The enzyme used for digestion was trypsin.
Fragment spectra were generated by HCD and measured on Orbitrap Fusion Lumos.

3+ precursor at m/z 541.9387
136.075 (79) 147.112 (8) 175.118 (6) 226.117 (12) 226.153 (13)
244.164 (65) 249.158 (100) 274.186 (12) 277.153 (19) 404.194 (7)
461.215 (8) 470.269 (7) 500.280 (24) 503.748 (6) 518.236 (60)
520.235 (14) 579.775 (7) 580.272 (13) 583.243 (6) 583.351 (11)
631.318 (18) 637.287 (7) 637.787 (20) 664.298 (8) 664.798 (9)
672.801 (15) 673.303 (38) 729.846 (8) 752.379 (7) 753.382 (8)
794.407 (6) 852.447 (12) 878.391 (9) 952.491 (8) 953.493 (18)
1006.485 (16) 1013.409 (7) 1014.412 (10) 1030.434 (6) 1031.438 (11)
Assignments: y1 at 147.112 | y7 at 794.407 | y9 at 1006.485 | y9^2 at 503.748
Likeliest peptide: KVNFEPDSAFRGEK (weak)